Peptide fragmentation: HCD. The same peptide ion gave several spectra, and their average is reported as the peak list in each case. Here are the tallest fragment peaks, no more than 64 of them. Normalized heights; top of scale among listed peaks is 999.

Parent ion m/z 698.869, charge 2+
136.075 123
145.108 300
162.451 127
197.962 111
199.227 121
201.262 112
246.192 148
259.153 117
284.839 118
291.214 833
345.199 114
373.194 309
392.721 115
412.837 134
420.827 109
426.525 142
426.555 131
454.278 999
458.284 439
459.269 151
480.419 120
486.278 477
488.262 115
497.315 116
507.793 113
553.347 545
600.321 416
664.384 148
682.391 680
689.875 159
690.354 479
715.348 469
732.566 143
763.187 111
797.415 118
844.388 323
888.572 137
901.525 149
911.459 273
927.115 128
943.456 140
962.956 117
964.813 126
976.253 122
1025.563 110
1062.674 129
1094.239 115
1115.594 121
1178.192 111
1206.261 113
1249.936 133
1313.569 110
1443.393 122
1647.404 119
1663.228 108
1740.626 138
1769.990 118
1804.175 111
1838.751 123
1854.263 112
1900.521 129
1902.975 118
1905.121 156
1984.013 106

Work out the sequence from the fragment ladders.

The precursor appears at m/z 698.869 with charge 2+; its neutral mass is 1395.723 Da.

We read the y series from the C-terminus, starting from water plus a proton (19.018):
y1 291.214: +272.196 = K(+144.10)
y2 454.278: +163.064 = Y
y3 553.347: +99.069 = V
y4 682.391: +129.044 = E
y5 797.415: +115.024 = D
y6 911.459: +114.044 = N
MH+ exceeds the last y ion by 485.27, corresponding to a gap that this step does not resolve

b ions: N-terminus first, starting mass one proton (1.007):
b1 259.153: +258.146 = N with the terminal +144.10
b2 373.194: +114.041 = N
b3 486.278: +113.084 = L/I
b4 600.321: +114.043 = N
b5 715.348: +115.027 = D
b6 844.388: +129.040 = E
b7 943.456: +99.068 = V
Taking water and the last b ion from MH+ leaves 435.26 = a gap that fits K(+144.10) + Y (order open)

Peptide match [iTRAQ4plex]-NNINDEVYK[iTRAQ4plex]; calc. mass 1395.724 Da. Caveat: nothing in these steps tells L from I.

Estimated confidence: very high
Peak labels:
Y immonium: 136.075
whole tag: 145.108
b1: 259.153
y1: 291.214
a2: 345.199
b2: 373.194
y2: 454.278
a3: 458.284
b3: 486.278
y3: 553.347
b4: 600.321
y4-H2O: 664.384
y4: 682.391
prec-NH3 2+: 690.354
b5: 715.348
y5: 797.415
b6: 844.388
y6: 911.459
b7: 943.456